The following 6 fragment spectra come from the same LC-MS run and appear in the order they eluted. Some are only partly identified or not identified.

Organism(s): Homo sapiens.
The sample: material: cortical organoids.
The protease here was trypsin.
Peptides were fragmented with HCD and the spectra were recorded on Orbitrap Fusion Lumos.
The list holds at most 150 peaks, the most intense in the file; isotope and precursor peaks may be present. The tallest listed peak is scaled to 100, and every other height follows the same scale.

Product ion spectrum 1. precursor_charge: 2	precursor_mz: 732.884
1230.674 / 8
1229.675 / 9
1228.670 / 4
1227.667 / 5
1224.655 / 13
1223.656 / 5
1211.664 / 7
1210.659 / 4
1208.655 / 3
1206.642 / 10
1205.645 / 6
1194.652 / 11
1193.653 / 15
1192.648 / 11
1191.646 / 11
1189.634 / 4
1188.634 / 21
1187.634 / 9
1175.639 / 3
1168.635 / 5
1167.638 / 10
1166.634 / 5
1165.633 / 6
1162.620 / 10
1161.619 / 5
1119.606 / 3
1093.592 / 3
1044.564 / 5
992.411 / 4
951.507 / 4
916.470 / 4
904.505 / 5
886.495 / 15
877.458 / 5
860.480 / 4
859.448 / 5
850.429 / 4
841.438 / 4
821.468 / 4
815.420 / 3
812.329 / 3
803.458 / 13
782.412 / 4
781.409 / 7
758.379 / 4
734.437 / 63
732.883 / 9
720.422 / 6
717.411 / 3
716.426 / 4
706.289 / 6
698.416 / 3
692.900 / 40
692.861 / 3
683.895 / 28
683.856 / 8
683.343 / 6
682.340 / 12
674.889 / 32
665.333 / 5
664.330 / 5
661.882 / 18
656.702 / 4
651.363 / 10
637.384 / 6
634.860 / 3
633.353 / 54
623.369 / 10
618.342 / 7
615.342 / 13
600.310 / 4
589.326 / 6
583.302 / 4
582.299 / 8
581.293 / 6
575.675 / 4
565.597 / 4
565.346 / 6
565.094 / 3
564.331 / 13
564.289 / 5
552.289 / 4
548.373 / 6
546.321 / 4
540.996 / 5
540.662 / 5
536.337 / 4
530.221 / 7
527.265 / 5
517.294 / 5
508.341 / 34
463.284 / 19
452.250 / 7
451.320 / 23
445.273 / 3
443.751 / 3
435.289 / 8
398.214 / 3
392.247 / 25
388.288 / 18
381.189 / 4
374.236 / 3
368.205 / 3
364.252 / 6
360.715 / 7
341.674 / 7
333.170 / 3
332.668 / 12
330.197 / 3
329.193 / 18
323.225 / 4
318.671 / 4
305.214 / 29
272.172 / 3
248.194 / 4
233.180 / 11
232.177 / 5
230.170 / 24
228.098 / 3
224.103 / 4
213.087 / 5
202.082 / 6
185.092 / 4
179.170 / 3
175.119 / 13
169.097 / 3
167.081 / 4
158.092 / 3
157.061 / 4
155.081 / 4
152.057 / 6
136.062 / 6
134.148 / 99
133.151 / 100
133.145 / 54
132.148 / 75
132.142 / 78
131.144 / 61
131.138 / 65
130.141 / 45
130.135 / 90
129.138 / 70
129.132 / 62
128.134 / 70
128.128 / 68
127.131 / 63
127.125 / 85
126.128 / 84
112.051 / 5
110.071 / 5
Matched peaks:
451.320,y(1) +K[TMTpro]
508.341,y(2) +G
637.384,y(3) +E
392.247,b(1) +[TMTpro]-S
463.284,b(2) +A
564.331,b(3) +T
716.426,y(4)-H2O
717.411,y(4)-NH3
803.458,y(5)-H3PO4
904.505,y(6)-H3PO4
445.273,b(2)-H2O
546.321,b(3)-H2O
633.353,b(4)-H3PO4
859.448,b(6)-H3PO4
916.470,b(7)-H3PO4
364.252,a(1)
435.289,a(2)
536.337,a(3)
683.895,precursor-H3PO4++
732.883,precursor++
305.214,cleaved tag
126.128,tag reporter
127.125,tag reporter
127.131,tag reporter
128.128,tag reporter
128.134,tag reporter
129.132,tag reporter
129.138,tag reporter
130.135,tag reporter
130.141,tag reporter
131.138,tag reporter
131.144,tag reporter
132.142,tag reporter
132.148,tag reporter
133.145,tag reporter
133.151,tag reporter
134.148,tag reporter
Assignment: [TMTpro]-SATS[Phospho]PEGK[TMTpro]
P(correct): 98%
Intensity explained: 63%
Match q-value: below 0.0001
Taxon: Homo sapiens

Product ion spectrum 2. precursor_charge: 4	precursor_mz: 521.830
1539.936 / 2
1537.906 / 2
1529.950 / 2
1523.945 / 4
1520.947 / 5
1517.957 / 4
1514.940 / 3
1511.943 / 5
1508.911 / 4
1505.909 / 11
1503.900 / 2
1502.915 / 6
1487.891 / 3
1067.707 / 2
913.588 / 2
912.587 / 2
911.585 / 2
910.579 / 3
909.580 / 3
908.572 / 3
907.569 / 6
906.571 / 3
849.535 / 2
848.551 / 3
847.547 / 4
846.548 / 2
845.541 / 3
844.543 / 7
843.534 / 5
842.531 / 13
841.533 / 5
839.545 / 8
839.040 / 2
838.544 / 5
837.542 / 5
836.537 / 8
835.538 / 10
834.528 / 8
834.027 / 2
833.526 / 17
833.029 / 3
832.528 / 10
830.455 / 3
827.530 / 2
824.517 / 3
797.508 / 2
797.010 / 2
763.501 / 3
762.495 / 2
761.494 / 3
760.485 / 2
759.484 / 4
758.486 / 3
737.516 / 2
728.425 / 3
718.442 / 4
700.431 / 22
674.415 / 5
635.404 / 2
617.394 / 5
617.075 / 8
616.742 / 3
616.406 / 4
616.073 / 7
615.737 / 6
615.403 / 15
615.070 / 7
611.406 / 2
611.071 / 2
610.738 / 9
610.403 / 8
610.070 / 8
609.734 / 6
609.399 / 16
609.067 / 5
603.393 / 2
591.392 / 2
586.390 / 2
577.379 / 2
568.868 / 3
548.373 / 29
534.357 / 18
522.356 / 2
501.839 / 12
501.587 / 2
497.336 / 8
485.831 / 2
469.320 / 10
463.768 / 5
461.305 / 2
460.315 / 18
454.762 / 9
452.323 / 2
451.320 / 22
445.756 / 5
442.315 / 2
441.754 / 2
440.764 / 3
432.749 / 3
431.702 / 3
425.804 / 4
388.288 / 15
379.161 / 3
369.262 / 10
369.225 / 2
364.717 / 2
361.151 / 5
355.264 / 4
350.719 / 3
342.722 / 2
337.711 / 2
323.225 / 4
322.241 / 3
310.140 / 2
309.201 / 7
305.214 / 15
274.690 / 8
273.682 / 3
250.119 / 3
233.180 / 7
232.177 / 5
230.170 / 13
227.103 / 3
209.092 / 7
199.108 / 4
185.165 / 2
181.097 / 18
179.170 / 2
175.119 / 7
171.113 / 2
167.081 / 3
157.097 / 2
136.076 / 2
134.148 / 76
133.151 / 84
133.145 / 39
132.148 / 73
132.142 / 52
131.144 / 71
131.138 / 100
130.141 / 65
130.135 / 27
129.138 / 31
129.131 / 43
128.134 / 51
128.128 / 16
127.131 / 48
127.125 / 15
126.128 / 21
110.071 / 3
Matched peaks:
451.320,y(1) +K[TMTpro]
442.315,y(2)++ +K[TMTpro]
485.831,y(3)++ +S
1067.707,y(4) +P
534.357,y(4)++
737.516,b(1) +[TMTpro]-K[TMTpro]
369.262,b(1)++
425.804,b(2)++ +I
568.868,y(5)-H3PO4++
460.315,b(3)-H3PO4++
497.336,precursor-H3PO4++++
305.214,cleaved tag
126.128,tag reporter
127.125,tag reporter
127.131,tag reporter
128.128,tag reporter
128.134,tag reporter
129.131,tag reporter
129.138,tag reporter
130.135,tag reporter
130.141,tag reporter
131.138,tag reporter
131.144,tag reporter
132.142,tag reporter
132.148,tag reporter
133.145,tag reporter
133.151,tag reporter
134.148,tag reporter
452.323,y(1) isotope
Assignment: [TMTpro]-K[TMTpro]IS[Phospho]PSK[TMTpro]K[TMTpro]
P(correct): 99%
Intensity explained: 60%
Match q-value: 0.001
Taxon: Homo sapiens

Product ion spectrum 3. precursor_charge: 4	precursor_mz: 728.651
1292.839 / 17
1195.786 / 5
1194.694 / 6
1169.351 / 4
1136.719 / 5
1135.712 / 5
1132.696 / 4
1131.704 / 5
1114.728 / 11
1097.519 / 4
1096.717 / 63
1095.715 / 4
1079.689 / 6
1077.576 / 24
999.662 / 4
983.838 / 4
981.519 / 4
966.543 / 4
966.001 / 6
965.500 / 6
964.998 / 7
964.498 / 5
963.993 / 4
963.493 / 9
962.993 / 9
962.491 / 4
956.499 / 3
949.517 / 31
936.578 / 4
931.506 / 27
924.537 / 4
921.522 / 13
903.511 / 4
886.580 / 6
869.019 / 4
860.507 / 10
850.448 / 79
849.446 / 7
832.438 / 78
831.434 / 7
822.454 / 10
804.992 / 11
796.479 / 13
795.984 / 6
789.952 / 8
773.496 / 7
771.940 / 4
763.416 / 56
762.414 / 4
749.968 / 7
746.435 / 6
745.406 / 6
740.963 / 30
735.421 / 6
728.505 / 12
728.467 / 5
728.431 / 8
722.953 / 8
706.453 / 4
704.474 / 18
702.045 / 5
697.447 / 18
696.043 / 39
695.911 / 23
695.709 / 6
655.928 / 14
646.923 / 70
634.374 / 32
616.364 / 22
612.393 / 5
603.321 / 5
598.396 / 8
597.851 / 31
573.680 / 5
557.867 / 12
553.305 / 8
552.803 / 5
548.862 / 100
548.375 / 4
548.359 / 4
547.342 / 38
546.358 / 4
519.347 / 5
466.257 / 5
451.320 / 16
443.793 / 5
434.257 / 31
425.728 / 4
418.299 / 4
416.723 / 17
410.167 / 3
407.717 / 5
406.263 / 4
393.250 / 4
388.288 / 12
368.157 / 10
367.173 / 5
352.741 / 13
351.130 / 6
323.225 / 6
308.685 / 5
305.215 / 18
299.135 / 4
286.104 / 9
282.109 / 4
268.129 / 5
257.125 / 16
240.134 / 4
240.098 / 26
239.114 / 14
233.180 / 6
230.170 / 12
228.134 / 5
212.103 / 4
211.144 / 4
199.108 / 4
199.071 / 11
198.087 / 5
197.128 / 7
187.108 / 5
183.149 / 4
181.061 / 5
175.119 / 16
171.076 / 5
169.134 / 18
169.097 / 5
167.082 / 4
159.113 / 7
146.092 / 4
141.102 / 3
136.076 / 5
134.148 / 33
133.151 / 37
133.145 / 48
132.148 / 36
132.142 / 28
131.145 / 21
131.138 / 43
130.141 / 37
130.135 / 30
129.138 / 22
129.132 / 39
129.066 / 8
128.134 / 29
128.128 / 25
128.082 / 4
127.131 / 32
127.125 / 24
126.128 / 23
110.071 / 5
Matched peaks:
175.119,y(1) +R
704.474,y(3) +PK[TMTpro]
352.741,y(3)++
1194.694,y(7)
597.851,y(7)++
695.911,y(9)++ +PV
746.435,y(10)++ +T
789.952,y(11)++ +S
434.257,b(1) +[TMTpro]-E
547.342,b(2) +L
634.374,b(3) +S
763.416,b(4) +E
850.448,b(5) +S
949.517,b(6) +V
1077.576,b(7) +Q
773.496,y(4)-H3PO4
886.580,y(5)-H3PO4
966.543,y(5)-H2O
443.793,y(5)-H3PO4++
999.662,y(6)-H3PO4
1096.717,y(7)-H3PO4
548.862,y(7)-H3PO4++
1195.786,y(8)-H3PO4
598.396,y(8)-H3PO4++
1292.839,y(9)-H3PO4
646.923,y(9)-H3PO4++
697.447,y(10)-H3PO4++
740.963,y(11)-H3PO4++
804.992,y(12)-H3PO4++
869.019,y(13)-H3PO4++
616.364,b(3)-H2O
745.406,b(4)-H2O
832.438,b(5)-H2O
931.506,b(6)-H2O
406.263,a(1)
519.347,a(2)
735.421,a(4)
822.454,a(5)
921.522,a(6)
159.113,int SV-CO
169.097,int SV-H2O
169.134,int PV-CO
183.149,int PL-CO
187.108,int SV
197.128,int PV
199.108,int TP
211.144,int PL
228.134,int VQ
257.125,int QQ
305.215,cleaved tag
126.128,tag reporter
127.125,tag reporter
127.131,tag reporter
128.128,tag reporter
128.134,tag reporter
129.132,tag reporter
129.138,tag reporter
130.135,tag reporter
130.141,tag reporter
131.138,tag reporter
131.145,tag reporter
132.142,tag reporter
132.148,tag reporter
133.145,tag reporter
133.151,tag reporter
134.148,tag reporter
Assignment: [TMTpro]-ELSESVQQQSTPVPLIS[Phospho]PK[TMTpro]R
P(correct): 99%
Intensity explained: 73%
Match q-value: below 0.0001
Taxon: Homo sapiens

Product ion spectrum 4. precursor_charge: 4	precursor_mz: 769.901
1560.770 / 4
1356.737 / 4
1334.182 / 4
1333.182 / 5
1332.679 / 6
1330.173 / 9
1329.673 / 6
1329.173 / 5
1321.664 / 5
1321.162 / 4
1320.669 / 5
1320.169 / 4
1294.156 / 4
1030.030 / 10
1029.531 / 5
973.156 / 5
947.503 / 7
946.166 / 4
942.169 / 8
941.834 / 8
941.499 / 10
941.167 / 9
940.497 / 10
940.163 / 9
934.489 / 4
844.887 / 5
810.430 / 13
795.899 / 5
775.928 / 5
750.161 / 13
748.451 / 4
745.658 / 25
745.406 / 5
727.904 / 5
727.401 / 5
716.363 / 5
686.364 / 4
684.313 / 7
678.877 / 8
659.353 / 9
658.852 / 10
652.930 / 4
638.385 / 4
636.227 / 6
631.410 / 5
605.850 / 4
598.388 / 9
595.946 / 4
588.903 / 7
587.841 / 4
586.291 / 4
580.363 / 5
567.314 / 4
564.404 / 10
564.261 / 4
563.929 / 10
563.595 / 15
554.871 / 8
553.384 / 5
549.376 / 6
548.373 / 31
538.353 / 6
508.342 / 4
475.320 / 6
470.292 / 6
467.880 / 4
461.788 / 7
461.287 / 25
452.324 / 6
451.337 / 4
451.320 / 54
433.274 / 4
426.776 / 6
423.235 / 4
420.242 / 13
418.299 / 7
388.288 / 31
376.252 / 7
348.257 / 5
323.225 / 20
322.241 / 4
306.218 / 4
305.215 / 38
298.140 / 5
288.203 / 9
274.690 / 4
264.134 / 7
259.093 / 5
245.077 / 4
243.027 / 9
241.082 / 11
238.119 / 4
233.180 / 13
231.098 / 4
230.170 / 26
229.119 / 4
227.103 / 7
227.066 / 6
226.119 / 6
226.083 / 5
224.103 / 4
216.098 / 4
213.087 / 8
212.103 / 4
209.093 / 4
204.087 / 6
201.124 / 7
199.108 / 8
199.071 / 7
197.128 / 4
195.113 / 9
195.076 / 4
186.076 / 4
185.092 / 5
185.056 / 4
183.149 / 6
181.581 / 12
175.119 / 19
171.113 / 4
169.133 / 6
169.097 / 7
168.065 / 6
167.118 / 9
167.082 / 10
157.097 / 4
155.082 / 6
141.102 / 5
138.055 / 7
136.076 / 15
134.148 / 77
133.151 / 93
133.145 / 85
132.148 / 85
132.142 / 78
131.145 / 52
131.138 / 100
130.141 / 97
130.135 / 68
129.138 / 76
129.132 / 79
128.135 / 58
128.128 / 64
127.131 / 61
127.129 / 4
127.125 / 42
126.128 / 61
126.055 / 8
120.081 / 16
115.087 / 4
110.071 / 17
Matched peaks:
175.119,y(1) +R
423.235,y(3) +FT
684.313,y(5) +TC[Carbamidomethyl]
658.852,y(8)++ +AK[TMTpro]E
716.363,y(9)++ +D
1560.770,y(10) +E
1029.531,y(15)++
1329.173,y(17)++ +K[TMTpro]S[Phospho]
420.242,b(1) +[TMTpro]-D
426.776,b(2)++ +K[TMTpro]
934.489,b(16)+++
1320.169,y(17)-H2O++
461.287,b(3)-H3PO4++
745.406,precursor-H3PO4++++
120.081,Imm-F
305.215,cleaved tag
126.128,tag reporter
127.125,tag reporter
127.129,tag reporter
127.131,tag reporter
128.128,tag reporter
128.135,tag reporter
129.132,tag reporter
129.138,tag reporter
130.135,tag reporter
130.141,tag reporter
131.138,tag reporter
131.145,tag reporter
132.142,tag reporter
132.148,tag reporter
133.145,tag reporter
133.151,tag reporter
134.148,tag reporter
306.218,cleaved tag isotope
461.788,b(3)-H3PO4++ isotope
659.353,y(8)++ isotope
1030.030,y(15)++ isotope
1320.669,y(17)-H2O++ isotope
1321.162,y(17)-H2O++ 2nd isotope
1321.664,y(17)-H2O++ 3rd isotope
1329.673,y(17)++ isotope
1330.173,y(17)++ 2nd isotope
Assignment: [TMTpro]-DK[TMTpro]S[Phospho]PSSLLEDAK[TMTpro]ETC[Carbamidomethyl]FTR
P(correct): 85%
Intensity explained: 63%
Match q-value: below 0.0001
Taxon: Homo sapiens

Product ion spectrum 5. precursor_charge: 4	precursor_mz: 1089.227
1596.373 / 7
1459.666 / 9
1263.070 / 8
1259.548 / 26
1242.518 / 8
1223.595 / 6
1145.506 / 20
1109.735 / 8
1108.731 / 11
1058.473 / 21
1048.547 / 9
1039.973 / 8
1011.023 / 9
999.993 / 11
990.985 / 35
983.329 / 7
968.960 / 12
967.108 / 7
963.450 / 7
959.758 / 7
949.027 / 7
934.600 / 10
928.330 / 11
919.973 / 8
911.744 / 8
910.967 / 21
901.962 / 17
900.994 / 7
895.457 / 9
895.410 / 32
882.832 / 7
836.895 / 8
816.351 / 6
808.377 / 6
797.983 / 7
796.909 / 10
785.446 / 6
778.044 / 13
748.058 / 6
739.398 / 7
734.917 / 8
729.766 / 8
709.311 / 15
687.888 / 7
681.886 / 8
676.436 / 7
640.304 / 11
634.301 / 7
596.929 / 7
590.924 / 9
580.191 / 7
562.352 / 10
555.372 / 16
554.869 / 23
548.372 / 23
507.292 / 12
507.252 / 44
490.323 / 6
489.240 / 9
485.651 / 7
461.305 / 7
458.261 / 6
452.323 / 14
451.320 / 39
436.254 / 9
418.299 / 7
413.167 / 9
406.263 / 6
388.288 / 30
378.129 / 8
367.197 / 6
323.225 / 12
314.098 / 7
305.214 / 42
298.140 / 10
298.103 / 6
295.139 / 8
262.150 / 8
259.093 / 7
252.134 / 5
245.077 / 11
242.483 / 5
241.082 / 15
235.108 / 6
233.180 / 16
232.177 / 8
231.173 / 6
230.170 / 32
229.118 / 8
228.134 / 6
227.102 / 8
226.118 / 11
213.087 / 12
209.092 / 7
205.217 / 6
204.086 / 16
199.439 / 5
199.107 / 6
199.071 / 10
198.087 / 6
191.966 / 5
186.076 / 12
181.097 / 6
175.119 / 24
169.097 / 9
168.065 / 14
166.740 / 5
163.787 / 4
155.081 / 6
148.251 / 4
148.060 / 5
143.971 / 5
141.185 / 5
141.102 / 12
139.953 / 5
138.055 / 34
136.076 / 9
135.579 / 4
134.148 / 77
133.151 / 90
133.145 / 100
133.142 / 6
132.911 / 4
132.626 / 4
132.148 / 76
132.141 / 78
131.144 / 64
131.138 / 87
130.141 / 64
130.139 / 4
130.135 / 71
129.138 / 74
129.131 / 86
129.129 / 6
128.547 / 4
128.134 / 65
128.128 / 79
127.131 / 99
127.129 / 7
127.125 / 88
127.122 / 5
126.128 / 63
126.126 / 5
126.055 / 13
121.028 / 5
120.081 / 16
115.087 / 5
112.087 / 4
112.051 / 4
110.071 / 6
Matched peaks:
175.119,y(1) +R
262.150,y(2) +S
507.252,y(5) +GST
709.311,y(7) +SD
808.377,y(8) +V
895.410,y(9) +S
1058.473,y(10) +Y
1145.506,y(11) +S
1259.548,y(12) +N
1459.666,y(14) +SI
968.960,b(11)++
816.351,b(15)+++
489.240,y(5)-H2O
1242.518,y(12)-NH3
919.973,b(11)-H3PO4++
378.129,int DFD
112.087,Imm-R-NH3
120.081,Imm-F
136.076,Imm-Y
305.214,cleaved tag
126.126,tag reporter
126.128,tag reporter
127.122,tag reporter
127.125,tag reporter
127.129,tag reporter
127.131,tag reporter
128.128,tag reporter
128.134,tag reporter
129.129,tag reporter
129.131,tag reporter
129.138,tag reporter
130.135,tag reporter
130.139,tag reporter
130.141,tag reporter
131.138,tag reporter
131.144,tag reporter
132.141,tag reporter
132.148,tag reporter
133.142,tag reporter
133.145,tag reporter
133.151,tag reporter
134.148,tag reporter
Assignment: [TMTpro]-K[TMTpro]RSSS[Phospho]EDDDLDVES[Phospho]DFDDASINSYSVSDGSTSR
P(correct): 30%
Competing matches: [TMTpro]-K[TMTpro]RSS[Phospho]SEDDDLDVES[Phospho]DFDDASINSYSVSDGSTSR (25%); [TMTpro]-K[TMTpro]RS[Phospho]SSEDDDLDVES[Phospho]DFDDASINSYSVSDGSTSR (25%)
The site of the modification is ambiguous.
Taxon: Homo sapiens

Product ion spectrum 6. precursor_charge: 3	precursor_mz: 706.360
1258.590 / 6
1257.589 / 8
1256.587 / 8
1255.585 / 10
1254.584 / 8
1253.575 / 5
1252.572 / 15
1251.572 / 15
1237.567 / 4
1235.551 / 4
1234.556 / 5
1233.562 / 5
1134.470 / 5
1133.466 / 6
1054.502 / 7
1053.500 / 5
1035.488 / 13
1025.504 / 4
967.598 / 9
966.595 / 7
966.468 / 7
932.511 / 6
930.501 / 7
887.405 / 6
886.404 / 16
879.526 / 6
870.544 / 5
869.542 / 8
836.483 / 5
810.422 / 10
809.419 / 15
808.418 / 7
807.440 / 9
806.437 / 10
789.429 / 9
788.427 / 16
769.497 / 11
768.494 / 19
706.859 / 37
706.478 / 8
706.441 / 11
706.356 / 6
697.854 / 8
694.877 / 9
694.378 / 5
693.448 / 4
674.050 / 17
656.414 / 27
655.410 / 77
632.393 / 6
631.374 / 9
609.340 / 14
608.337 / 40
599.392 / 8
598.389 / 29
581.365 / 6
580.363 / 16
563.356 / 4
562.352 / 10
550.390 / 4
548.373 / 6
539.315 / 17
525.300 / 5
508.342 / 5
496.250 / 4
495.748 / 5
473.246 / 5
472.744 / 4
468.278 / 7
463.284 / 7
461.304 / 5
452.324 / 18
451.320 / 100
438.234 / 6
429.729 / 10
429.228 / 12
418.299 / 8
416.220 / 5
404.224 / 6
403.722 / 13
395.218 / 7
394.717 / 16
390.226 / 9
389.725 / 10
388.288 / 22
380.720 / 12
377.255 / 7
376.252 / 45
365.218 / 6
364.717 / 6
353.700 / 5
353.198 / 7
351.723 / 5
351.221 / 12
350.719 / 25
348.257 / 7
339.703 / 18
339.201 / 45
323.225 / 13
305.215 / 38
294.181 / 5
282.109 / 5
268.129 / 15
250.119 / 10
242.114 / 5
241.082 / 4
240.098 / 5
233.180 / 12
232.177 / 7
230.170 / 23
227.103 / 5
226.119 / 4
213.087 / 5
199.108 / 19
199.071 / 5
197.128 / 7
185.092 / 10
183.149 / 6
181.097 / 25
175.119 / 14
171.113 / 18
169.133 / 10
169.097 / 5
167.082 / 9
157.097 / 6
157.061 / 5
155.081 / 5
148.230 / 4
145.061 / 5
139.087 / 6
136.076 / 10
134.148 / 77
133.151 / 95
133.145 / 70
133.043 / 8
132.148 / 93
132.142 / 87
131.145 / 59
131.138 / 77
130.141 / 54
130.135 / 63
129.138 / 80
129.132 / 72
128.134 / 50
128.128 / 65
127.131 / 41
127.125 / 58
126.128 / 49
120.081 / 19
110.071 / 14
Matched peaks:
451.320,y(1) +K[TMTpro]
598.389,y(2) +F
655.410,y(3) +G
768.494,y(4) +L
869.542,y(5) +T
966.595,y(6) +P
376.252,b(1) +[TMTpro]-A
539.315,b(2) +Y
608.337,b(3)-H3PO4
806.437,b(5)-H3PO4
886.404,b(5)-H2O
966.468,b(6)-H3PO4
1053.500,b(7)-H3PO4
1133.466,b(7)-H2O
348.257,a(1)
706.356,precursor+++
120.081,Imm-F
133.043,Imm-C(cam)
136.076,Imm-Y
305.215,cleaved tag
126.128,tag reporter
127.125,tag reporter
127.131,tag reporter
128.128,tag reporter
128.134,tag reporter
129.132,tag reporter
129.138,tag reporter
130.135,tag reporter
130.141,tag reporter
131.138,tag reporter
131.145,tag reporter
132.142,tag reporter
132.148,tag reporter
133.145,tag reporter
133.151,tag reporter
134.148,tag reporter
377.255,b(1) isotope
452.324,y(1) isotope
599.392,y(2) isotope
609.340,b(3)-H3PO4 isotope
656.414,y(3) isotope
769.497,y(4) isotope
807.440,b(5)-H3PO4 isotope
870.544,y(5) isotope
887.405,b(5)-H2O isotope
1134.470,b(7)-H2O isotope
Assignment: [TMTpro]-AYS[Phospho]PTC[Carbamidomethyl]SPTLGFK[TMTpro]
P(correct): 99%
Intensity explained: 63%
Taxon: Homo sapiens